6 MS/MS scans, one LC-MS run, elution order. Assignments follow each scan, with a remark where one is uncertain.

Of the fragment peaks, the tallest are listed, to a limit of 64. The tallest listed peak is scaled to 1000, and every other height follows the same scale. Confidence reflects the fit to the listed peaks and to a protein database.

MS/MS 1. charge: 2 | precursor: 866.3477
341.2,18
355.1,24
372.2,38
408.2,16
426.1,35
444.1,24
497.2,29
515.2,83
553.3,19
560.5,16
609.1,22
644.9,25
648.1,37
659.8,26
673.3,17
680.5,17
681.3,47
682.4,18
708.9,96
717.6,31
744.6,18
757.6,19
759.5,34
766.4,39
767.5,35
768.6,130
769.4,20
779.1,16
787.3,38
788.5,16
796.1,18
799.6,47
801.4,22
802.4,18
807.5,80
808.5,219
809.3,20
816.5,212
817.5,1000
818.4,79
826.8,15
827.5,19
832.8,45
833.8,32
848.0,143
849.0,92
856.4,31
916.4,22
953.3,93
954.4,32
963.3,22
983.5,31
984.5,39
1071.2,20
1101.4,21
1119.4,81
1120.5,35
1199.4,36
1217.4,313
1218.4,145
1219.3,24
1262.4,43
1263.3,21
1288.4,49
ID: AEDGAAPS[Phospho]PSSET[Phospho]PKK
Conf.: 0.95
Modifications: phosphorylation on S8 and phosphorylation on T13; Intensity explained: 56%; Bond coverage: 8 of 15; Organism: Mus musculus
Labelled peaks: 355.1 is b4-H2O, 372.2 is y3, 426.1 is b5-H2O, 444.1 is b5, 497.2 is b6-H2O, 515.2 is b6, 659.8 is y13-H3PO4^2, 681.3 is b8-H3PO4, 708.9 is y13^2, 766.4 is y14^2, 779.1 is b8, 817.5 is precursor-H3PO4^2, 856.4 is y7, 953.3 is y8, 954.4 is y8 isotope, 963.3 is b10, 1119.4 is y10-H3PO4, 1199.4 is y10-H2O, 1217.4 is y10, 1218.4 is y10 isotope, 1262.4 is b13-H3PO4, 1263.3 is b13-H3PO4 isotope, 1288.4 is y11

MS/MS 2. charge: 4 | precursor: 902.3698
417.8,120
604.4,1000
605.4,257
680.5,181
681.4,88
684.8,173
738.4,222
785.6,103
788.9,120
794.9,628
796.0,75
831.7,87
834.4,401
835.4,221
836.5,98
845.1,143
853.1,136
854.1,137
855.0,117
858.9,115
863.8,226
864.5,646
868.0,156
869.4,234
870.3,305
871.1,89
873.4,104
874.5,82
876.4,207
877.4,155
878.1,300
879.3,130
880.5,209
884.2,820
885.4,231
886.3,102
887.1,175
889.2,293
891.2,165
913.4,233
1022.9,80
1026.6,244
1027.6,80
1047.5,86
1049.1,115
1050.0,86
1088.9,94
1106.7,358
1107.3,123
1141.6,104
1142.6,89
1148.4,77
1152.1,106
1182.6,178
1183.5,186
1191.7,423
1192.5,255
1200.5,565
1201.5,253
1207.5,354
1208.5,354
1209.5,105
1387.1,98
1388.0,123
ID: GPSS[Phospho]QEDESGGLEDSPDRGAC[Carbamidomethyl]STPEM[Oxidation]PQFESVK
Conf.: 0.35
Competing matches: GPS[Phospho]SQEDESGGLEDSPDRGAC[Carbamidomethyl]STPEM[Oxidation]PQFESVK (0.30); GPSSQEDES[Phospho]GGLEDSPDRGAC[Carbamidomethyl]STPEM[Oxidation]PQFESVK (0.15); GPSSQEDESGGLEDS[Phospho]PDRGAC[Carbamidomethyl]STPEM[Oxidation]PQFESVK (0.10)
The peaks do not settle the modification site.
Organism: Mus musculus
Labelled peaks under the best match: 417.8 is y7^2, 604.4 is y10^2, 834.4 is y7, 878.1 is precursor-H3PO4^4, 884.2 is b17^2, 913.4 is b18-H3PO4^2, 1026.6 is b20^2 or y18^2, 1106.7 is b21^2, 1191.7 is b23-H2O^2 or y21^2, 1200.5 is b23^2, 1207.5 is y10, 1387.1 is b26^2

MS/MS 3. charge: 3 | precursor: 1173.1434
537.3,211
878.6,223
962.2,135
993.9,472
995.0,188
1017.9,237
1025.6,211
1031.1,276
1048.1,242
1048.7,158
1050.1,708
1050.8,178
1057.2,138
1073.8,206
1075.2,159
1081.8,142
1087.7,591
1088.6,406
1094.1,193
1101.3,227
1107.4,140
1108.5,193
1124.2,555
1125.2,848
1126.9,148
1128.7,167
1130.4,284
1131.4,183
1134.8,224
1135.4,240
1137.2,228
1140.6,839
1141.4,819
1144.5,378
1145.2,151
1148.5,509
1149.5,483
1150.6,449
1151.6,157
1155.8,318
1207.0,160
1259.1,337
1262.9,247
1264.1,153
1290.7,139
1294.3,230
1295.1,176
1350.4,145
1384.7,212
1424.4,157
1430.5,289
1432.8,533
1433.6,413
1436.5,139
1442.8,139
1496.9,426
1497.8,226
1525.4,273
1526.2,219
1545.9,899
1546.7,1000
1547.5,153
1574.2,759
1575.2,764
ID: GAELGPEPLELS[Phospho]DSGDDAGWEDEDADTEPAHGR
Conf.: 0.45
Competing matches: GAELGPEPLELSDS[Phospho]GDDAGWEDEDADTEPAHGR (0.30); GAELGPEPLELSDSGDDAGWEDEDADT[Phospho]EPAHGR (0.15)
The peaks do not settle the modification site.
Organism: Mus musculus
Labelled peaks under the best match: 537.3 is y5, 878.6 is y16^2, 993.9 is y18^2, 1050.1 is y29^3, 1087.7 is y30^3, 1140.6 is precursor-H3PO4^3, 1262.9 is y23^2, 1290.7 is b13-H3PO4, 1432.8 is y26^2, 1496.9 is y27^2 or y28-H3PO4^2, 1525.4 is y29-H3PO4^2, 1545.9 is y28^2, 1574.2 is y29^2

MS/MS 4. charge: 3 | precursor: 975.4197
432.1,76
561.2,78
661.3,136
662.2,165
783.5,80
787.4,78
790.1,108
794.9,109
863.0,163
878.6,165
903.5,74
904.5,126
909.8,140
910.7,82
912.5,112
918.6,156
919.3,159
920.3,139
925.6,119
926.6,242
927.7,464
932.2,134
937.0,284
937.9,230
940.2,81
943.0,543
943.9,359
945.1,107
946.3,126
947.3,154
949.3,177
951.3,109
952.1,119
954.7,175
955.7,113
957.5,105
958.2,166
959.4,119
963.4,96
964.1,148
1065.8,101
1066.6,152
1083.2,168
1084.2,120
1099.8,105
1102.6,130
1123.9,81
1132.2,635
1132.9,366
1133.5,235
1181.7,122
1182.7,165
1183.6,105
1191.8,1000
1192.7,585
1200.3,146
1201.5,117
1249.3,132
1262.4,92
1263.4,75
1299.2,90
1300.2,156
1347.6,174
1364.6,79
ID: LQSDS[Phospho]SSSTQVFESVDEVEQTEAEGR
Conf.: 0.20
Competing matches: LQS[Phospho]DSSSSTQVFESVDEVEQTEAEGR (0.20); LQSDSS[Phospho]SSTQVFESVDEVEQTEAEGR (0.20); LQSDSSS[Phospho]STQVFESVDEVEQTEAEGR (0.15)
The peaks do not settle the modification site.
Labelled peaks under the best match: 432.1 is y4, 561.2 is y5, 662.2 is y6, 790.1 is y7, 863.0 is y15^2, 903.5 is y16-H2O^2, 912.5 is y16^2, 919.3 is y8, 943.0 is precursor-H3PO4^3, 1083.2 is b20-H3PO4^2 or b10-H2O, 1102.6 is b11-H3PO4, 1132.2 is b20^2, 1133.5 is b21-H3PO4^2, 1182.7 is b21^2, 1200.3 is b11, 1201.5 is b11 isotope, 1262.4 is y11, 1263.4 is y11 isotope

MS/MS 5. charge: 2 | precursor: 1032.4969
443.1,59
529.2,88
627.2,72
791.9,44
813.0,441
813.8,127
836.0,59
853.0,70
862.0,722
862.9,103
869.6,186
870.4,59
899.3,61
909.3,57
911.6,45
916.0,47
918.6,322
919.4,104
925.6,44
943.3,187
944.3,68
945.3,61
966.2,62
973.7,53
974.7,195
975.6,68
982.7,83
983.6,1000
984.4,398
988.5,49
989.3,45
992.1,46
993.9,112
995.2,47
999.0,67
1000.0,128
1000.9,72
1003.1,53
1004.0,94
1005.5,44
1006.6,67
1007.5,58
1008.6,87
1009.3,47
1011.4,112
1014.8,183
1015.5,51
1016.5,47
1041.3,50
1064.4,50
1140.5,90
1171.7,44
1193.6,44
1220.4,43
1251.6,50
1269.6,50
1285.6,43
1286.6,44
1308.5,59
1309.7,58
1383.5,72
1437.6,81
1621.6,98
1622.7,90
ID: VELPLEDQVGDLEALS[Phospho]EK
Conf.: 0.99
Modifications: phosphorylation on S16; Intensity explained: 54%; Bond coverage: 9 of 17; Organism: Mus musculus
Labelled peaks: 443.1 is y3, 529.2 is y5-H3PO4, 627.2 is y5, 813.0 is y15-H3PO4^2 or y14^2, 862.0 is y15^2, 869.6 is y16-H3PO4^2 or y7, 918.6 is y16^2, 943.3 is y9-H3PO4, 944.3 is y9-H3PO4 isotope, 966.2 is y8-H2O, 982.7 is y17^2, 983.6 is precursor-H3PO4^2, 1005.5 is b9-H2O, 1041.3 is y9, 1140.5 is y10, 1285.6 is y12-H3PO4, 1308.5 is b12, 1383.5 is y12, 1437.6 is b13, 1621.6 is b15, 1622.7 is b15 isotope

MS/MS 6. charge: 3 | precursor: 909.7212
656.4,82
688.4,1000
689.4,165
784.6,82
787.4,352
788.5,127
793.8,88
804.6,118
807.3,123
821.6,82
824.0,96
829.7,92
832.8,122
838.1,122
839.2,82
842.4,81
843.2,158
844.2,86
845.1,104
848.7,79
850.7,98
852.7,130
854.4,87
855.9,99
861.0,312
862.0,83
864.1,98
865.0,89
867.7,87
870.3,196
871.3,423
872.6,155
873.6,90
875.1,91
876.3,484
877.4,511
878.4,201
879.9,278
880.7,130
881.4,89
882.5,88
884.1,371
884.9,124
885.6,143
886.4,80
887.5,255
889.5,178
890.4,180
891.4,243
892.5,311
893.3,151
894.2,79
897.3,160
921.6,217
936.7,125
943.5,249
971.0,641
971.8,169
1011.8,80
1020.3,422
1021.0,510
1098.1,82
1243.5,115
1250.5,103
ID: ISDS[Phospho]DIS[Phospho]DYEVDDGIGVVPPVGYR
Conf.: 0.25
Competing matches: IS[Phospho]DSDIS[Phospho]DYEVDDGIGVVPPVGYR (0.25); IS[Phospho]DS[Phospho]DISDYEVDDGIGVVPPVGYR (0.20); ISDS[Phospho]DISDY[Phospho]EVDDGIGVVPPVGYR (0.05)
The peaks do not settle the modification site.
Labelled peaks under the best match: 688.4 is y6, 689.4 is y6 isotope, 787.4 is y7, 788.5 is y7 isotope, 877.4 is precursor-H3PO4^3, 884.1 is b15-H2O^2, 921.6 is b16^2, 943.5 is y9, 971.0 is b17^2, 1020.3 is b18^2 or b19-H3PO4^2

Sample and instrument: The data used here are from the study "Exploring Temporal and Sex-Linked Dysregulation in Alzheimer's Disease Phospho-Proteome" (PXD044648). Sample from Mus musculus. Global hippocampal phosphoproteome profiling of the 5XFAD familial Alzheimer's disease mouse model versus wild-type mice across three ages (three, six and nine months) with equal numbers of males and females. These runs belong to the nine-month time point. Sample details: material: hippocampus; time: 9 months of age; extract: TiO2-enriched phosphopeptides. Digest: trypsin. Measured on LTQ Orbitrap Elite (CID). Low-resolution MS/MS; allow 0.5 m/z on fragment masses.